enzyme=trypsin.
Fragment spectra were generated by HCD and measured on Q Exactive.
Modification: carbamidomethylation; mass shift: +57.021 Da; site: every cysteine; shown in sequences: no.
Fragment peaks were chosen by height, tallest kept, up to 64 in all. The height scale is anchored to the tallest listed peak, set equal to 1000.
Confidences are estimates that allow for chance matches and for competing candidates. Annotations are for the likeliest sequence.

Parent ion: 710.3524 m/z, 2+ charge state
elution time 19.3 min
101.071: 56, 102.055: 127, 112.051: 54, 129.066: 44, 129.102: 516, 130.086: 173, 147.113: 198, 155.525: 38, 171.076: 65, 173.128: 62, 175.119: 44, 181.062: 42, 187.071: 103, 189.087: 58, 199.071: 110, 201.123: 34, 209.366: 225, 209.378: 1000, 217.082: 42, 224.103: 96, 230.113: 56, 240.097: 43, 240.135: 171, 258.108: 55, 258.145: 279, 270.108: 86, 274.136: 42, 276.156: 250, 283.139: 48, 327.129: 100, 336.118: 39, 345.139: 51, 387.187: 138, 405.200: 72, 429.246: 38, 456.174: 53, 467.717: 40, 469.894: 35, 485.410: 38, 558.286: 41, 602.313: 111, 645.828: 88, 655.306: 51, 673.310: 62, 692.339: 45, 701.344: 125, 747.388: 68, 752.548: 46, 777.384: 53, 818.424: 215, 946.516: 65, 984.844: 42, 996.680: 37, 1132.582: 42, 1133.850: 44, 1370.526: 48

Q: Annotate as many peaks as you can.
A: 147.113 [y1 +K], 276.156 [y2 +E], 405.200 [y3 +E], 747.388 [y6 +TQL], 818.424 [y7 +A], 946.516 [y8 +K], 1132.582 [y10 +GE], 602.313 [y11^2+ +A], 645.828 [y12^2+ +S], 217.082 [b2 +ES], 345.139 [b4 +AG], 673.310 [b7 +EKA], 129.102 [y1-H2O], 130.086 [y1-NH3], 258.145 [y2-H2O], 387.187 [y3-H2O], 558.286 [y10-NH3^2+], 199.071 [b2-H2O], 270.108 [b3-H2O], 327.129 [b4-H2O], 456.174 [b5-H2O], 655.306 [b7-H2O], 102.055 [a1], 189.087 [a2], 701.344 [p-H2O^2+], 129.066 [AG internal], 187.071 [GE internal], 230.113 [TQ internal], 240.097 [AGE-H2O internal], 258.108 [AGE internal], 429.246 [KATQ internal], 101.071 [Q immonium]

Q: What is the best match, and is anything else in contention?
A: ESAGEKATQLEEK 0.99